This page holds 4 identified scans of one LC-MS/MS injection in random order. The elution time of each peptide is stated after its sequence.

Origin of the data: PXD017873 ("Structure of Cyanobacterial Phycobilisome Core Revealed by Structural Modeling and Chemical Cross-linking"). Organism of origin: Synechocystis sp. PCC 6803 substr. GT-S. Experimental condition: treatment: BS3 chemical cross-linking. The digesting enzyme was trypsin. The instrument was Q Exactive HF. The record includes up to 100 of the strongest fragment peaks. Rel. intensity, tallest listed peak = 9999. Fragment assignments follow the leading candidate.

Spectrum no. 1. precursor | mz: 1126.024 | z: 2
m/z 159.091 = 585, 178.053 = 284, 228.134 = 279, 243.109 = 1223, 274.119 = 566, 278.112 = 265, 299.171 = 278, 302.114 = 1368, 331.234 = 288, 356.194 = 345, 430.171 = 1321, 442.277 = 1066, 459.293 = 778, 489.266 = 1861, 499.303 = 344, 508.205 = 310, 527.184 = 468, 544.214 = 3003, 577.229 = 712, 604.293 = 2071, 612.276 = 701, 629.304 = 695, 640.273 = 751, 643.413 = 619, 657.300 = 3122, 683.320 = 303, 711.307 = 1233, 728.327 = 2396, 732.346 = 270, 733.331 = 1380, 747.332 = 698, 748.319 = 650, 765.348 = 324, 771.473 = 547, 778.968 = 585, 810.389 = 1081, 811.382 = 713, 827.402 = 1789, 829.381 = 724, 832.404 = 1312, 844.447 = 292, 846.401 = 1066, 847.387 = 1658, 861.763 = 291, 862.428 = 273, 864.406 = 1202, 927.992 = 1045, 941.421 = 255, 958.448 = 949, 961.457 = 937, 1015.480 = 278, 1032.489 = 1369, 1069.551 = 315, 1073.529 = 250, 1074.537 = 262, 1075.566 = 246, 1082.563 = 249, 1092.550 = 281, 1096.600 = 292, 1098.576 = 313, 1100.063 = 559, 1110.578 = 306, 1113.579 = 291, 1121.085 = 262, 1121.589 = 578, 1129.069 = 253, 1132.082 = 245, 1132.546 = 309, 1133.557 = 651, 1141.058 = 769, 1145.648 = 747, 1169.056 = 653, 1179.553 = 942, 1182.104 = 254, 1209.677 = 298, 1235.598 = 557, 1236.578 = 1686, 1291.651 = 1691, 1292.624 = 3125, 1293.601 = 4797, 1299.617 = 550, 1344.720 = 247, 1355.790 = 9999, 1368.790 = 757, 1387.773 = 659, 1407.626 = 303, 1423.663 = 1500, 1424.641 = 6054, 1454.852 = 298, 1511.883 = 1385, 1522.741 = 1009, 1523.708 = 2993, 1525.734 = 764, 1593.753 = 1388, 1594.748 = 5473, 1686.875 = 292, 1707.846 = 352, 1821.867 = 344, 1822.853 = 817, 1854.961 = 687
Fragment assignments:
m/z 489.266: y4
m/z 604.293: y5 +N[Deamidated]
m/z 733.331: y6 +E
m/z 832.404: y7 +V
m/z 961.457: y8 +E
m/z 1032.489: y9 +A
m/z 1179.553: y10 +F
m/z 1236.578: y11 +G
m/z 1293.601: y12 +G
m/z 1424.641: y13 +M
m/z 1523.708: y14 +V
m/z 1594.748: y15 +A
m/z 1707.846: y16 +I
m/z 1821.867: y17 +N
m/z 302.114: b2 +DW
m/z 430.171: b3 +Q
m/z 544.214: b4 +N
m/z 657.300: b5 +I
m/z 728.327: b6 +A
m/z 827.402: b7 +V
m/z 958.448: b8 +M
m/z 1015.480: b9 +G
m/z 1407.626: y13-NH3
m/z 527.184: b4-NH3
m/z 640.273: b5-NH3
m/z 711.307: b6-NH3
m/z 810.389: b7-NH3
m/z 941.421: b8-NH3
m/z 274.119: a2
m/z 629.304: a5
m/z 228.134: int(NI)
m/z 243.109: int(QN)
m/z 299.171: int(NIA)
m/z 356.194: int(QNI)
m/z 159.091: imm(W)
Potential peptides:
* DWQNIAVMGGFAEVEN[Deamidated]NEVK 98%
Eluted at 71.5 min

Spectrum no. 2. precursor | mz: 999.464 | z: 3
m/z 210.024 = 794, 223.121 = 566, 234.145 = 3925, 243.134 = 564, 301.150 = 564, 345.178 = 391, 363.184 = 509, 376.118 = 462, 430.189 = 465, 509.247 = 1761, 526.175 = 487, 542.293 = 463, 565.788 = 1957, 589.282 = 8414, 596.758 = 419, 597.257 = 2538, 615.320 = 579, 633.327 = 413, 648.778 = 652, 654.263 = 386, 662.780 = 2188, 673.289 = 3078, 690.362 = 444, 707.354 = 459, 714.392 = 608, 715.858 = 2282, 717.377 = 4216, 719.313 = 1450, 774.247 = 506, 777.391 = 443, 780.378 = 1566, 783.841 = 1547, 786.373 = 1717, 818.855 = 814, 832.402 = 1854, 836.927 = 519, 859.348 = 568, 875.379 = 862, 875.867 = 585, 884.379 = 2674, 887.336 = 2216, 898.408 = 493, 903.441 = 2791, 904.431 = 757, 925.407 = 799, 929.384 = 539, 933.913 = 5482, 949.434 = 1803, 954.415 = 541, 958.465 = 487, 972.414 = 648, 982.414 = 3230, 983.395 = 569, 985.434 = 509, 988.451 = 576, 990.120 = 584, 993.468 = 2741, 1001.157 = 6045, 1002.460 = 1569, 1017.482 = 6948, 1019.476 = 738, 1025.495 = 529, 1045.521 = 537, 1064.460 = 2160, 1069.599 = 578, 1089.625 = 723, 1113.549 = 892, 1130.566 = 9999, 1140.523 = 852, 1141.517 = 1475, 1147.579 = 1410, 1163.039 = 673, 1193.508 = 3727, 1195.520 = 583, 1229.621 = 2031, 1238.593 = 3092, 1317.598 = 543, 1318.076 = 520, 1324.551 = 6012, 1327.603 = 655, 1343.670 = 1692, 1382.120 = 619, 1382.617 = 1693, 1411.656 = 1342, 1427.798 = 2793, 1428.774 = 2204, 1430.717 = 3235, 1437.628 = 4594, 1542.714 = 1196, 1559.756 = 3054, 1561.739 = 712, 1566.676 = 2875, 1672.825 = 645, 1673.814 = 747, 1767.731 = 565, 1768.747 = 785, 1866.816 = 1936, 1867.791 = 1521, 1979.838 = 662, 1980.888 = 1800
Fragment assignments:
m/z 234.145: y2 +SK
m/z 363.184: y3 +E
m/z 589.282: y5 +PE
m/z 717.377: y6 +K
m/z 832.402: y7 +D
m/z 903.441: y8 +A
m/z 1017.482: y9 +N
m/z 509.247: y9 2+
m/z 1130.566: y10 +I
m/z 565.788: y10 2+
m/z 1229.621: y11 +V
m/z 615.320: y11 2+
m/z 1343.670: y12 +N
m/z 1430.717: y13 +S
m/z 715.858: y13 2+
m/z 1559.756: y14 +E
m/z 780.378: y14 2+
m/z 1672.825: y15 +I
m/z 836.927: y15 2+
m/z 673.289: b6
m/z 786.373: b7 +L
m/z 949.434: b8 +Y
m/z 1064.460: b9 +N[Deamidated]
m/z 1193.508: b10 +E
m/z 597.257: b10 2+
m/z 1324.551: b11 +M
m/z 662.780: b11 2+
m/z 1437.628: b12 +I
m/z 719.313: b12 2+
m/z 1566.676: b13 +E
m/z 783.841: b13 2+
m/z 1767.731: b15 +SN
m/z 884.379: b15 2+
m/z 1866.816: b16 +V
m/z 933.913: b16 2+
m/z 1140.523: b20 2+
m/z 1317.598: b23 2+ +KPE
m/z 1382.120: b24 2+ +E
m/z 345.178: y3-H2O
m/z 1113.549: y10-NH3
m/z 707.354: y13-NH3 2+
m/z 1542.714: y14-NH3
m/z 654.263: b11-NH3 2+
m/z 875.379: b15-H2O 2+
m/z 875.867: b15-NH3 2+
m/z 925.407: b16-NH3 2+
m/z 993.468: precursor-H2O 3+
m/z 243.134: int(IE)
m/z 301.150: int(SNV)
m/z 376.118: int(N[Deamidated]EM)
m/z 430.189: int(ESNV)
m/z 1382.617: b24 2+ isotope
m/z 1673.814: y15 isotope
m/z 1768.747: b15 isotope
Potential peptides:
* TREGNDLYN[Deamidated]EMIESNVINADKPEESK 99%
Eluted at 57.3 min

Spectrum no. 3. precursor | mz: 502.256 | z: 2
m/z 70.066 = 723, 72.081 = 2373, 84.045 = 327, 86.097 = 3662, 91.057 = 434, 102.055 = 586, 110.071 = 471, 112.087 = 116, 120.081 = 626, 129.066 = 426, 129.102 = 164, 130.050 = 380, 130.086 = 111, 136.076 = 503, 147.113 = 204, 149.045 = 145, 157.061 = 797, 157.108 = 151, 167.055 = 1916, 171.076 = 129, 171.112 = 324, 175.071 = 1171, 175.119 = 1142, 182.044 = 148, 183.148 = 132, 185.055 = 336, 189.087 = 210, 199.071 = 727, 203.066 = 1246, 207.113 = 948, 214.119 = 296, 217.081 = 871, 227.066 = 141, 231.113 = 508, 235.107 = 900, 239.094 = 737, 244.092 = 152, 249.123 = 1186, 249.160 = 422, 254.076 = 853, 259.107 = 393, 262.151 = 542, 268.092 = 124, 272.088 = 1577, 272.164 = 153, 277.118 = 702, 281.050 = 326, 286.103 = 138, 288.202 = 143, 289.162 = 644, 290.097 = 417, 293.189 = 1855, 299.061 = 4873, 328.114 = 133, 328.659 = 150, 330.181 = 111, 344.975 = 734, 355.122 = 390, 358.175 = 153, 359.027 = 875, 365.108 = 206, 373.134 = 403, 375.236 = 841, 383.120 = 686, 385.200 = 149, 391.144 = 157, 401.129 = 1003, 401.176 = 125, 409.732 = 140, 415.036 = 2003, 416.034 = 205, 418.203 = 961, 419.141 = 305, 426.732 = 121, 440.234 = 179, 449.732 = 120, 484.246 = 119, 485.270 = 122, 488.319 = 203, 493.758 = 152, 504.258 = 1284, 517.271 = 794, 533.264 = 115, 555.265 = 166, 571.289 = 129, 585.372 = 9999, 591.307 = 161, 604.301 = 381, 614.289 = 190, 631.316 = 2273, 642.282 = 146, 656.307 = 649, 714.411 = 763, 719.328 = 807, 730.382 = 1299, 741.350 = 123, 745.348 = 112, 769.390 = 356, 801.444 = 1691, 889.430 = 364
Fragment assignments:
m/z 175.119: y1 +R
m/z 262.151: y2 +S
m/z 375.236: y3 +L
m/z 488.319: y4 +I
m/z 585.372: y5 +P
m/z 293.189: y5 2+
m/z 714.411: y6 +E
m/z 801.444: y7 +S
m/z 203.066: b2 +N[Deamidated]S
m/z 290.097: b3 +S
m/z 419.141: b4 +E
m/z 157.108: y1-H2O
m/z 185.055: b2-H2O
m/z 272.088: b3-H2O
m/z 401.129: b4-H2O
m/z 175.071: a2
m/z 391.144: a4
m/z 70.066: imm(P)
m/z 84.045: imm(E-H2O)
m/z 86.097: imm(L/I)
m/z 102.055: imm(E)
m/z 112.087: imm(R-NH3)
Potential peptides:
* N[Deamidated]SSEPILSR 99%
Eluted at 31.9 min

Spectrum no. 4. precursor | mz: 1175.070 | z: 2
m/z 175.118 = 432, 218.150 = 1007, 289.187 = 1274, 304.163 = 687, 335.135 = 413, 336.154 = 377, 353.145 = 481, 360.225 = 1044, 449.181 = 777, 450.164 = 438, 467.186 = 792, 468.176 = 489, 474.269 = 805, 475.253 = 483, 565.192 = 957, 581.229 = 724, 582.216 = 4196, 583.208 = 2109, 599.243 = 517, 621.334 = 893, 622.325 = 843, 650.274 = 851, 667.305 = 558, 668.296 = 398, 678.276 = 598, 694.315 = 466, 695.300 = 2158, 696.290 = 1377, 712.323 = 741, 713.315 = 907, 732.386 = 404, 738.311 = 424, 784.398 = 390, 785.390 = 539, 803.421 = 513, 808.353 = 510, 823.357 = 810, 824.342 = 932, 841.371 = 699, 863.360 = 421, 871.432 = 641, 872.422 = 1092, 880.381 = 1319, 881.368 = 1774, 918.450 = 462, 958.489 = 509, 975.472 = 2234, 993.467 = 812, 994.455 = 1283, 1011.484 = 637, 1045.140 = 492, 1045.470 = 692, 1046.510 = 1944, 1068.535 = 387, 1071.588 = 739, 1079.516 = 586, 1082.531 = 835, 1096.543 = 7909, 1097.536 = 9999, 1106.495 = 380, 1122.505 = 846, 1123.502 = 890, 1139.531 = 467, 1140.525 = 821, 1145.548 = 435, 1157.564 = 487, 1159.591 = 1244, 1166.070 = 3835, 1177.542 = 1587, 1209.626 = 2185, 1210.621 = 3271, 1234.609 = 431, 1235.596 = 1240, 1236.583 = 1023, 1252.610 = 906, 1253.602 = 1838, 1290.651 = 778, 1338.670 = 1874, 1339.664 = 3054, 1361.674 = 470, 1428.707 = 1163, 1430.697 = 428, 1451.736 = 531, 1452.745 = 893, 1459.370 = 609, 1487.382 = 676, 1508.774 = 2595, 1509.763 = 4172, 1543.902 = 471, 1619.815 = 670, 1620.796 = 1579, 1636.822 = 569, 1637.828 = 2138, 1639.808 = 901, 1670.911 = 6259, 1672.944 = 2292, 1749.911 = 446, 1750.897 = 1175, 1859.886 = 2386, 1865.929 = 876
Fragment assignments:
m/z 218.150: y2 +AK
m/z 289.187: y3 +A
m/z 360.225: y4 +A
m/z 474.269: y5 +N
m/z 621.334: y6 +F
m/z 784.398: y7 +Y
m/z 871.432: y8 +S
m/z 1096.543: y10 +PQ
m/z 1209.626: y11 +L
m/z 1338.670: y12 +E
m/z 1508.774: y14 +GL
m/z 1637.828: y15 +Q[Deamidated]
m/z 1750.897: y16 +I
m/z 1865.929: y17 +D
m/z 1082.531: y20 2+ +PSN
m/z 599.243: b6
m/z 712.323: b7 +I
m/z 841.371: b8 +Q[Deamidated]
m/z 1011.484: b10 +GL
m/z 1140.525: b11 +E
m/z 1253.602: b12 +L
m/z 1079.516: y10-NH3
m/z 1619.815: y15-H2O
m/z 1620.796: y15-NH3
m/z 353.145: b4-NH3
m/z 467.186: b5-NH3
m/z 581.229: b6-H2O
m/z 582.216: b6-NH3
m/z 694.315: b7-H2O
m/z 695.300: b7-NH3
m/z 823.357: b8-H2O
m/z 824.342: b8-NH3
m/z 880.381: b9-H2O
m/z 881.368: b9-NH3
m/z 993.467: b10-H2O
m/z 994.455: b10-NH3
m/z 1122.505: b11-H2O
m/z 1123.502: b11-NH3
m/z 1235.596: b12-H2O
m/z 1236.583: b12-NH3
m/z 1166.070: precursor-H2O 2+
m/z 1339.664: y12 isotope
Potential peptides:
* QGPSNDIQ[Deamidated]GLELPQSYFNAAAK 99%
Eluted at 66.9 min